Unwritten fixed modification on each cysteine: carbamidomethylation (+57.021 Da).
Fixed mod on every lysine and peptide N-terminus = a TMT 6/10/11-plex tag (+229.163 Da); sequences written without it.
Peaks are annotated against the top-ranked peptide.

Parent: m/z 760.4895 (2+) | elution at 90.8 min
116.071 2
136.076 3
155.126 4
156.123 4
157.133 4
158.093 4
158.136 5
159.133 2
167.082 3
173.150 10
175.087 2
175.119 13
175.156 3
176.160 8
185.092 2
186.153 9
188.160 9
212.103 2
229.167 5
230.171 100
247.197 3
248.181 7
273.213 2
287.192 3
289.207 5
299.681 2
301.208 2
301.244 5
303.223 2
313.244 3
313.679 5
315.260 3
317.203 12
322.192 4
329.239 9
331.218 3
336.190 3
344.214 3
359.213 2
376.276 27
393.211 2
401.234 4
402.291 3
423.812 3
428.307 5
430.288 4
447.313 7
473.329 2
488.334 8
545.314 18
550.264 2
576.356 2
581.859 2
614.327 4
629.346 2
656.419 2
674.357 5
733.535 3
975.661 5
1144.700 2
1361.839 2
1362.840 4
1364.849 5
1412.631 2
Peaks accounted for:
* 376.276 = y1
* 733.535 = y2
* 975.661 = y4
* 488.334 = y4 2+
* 317.203 = b1
* 430.288 = b2
* 545.314 = b3
* 674.357 = b4
* 1144.700 = b6
* 289.207 = a1
* 402.291 = a2
* 230.171 = whole tag
Ranking:
1) SLDELKK	0.98
Molecular formula: C60[13C]12H125N12[15N]3O19 | Calculated monoisotopic mass: 1518.9590 Da | Mass error: +3.6 ppm | Bond coverage: 6 of 6 | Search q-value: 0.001 | Residues the ladder does not order: none

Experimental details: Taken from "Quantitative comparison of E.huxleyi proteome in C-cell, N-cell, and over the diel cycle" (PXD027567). Taxon: Emiliania huxleyi. Digested with trypsin. Acquisition: HCD on Q Exactive HF.